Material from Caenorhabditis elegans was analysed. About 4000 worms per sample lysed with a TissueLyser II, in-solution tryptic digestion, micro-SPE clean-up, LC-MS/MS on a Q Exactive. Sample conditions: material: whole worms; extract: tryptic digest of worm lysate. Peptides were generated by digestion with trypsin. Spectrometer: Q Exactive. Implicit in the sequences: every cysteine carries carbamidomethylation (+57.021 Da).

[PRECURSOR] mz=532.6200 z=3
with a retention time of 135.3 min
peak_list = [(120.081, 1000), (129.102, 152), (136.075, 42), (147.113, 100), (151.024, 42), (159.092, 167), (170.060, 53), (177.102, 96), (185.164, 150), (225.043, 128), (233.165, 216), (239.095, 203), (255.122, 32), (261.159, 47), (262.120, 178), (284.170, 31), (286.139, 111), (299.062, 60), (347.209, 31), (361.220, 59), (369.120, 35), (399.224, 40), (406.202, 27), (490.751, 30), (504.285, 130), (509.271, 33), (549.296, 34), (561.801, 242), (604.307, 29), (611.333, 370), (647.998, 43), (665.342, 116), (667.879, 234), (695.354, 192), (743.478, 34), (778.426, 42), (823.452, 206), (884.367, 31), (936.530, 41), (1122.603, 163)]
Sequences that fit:
- GGFLVDAIKWNFTK (prob. 90%)
Modifications: none | Elemental formula: C77H114N18O19 | Cleavages seen: 9 of 13 | Precursor neutral mass: 1594.838 Da
Matched peaks:
ion	m/z
immonium F	120.081
y1-H2O	129.102
y1	147.113
immonium W	159.092
FL-CO internal	233.165
FL internal	261.159
b3	262.120
VDA internal	286.139
LVDA internal	399.224
y8++	504.285
y4	509.271
y9++	561.801
y10++	611.333
y11++	667.879
y5	695.354
y6	823.452
y7	936.530
y9	1122.603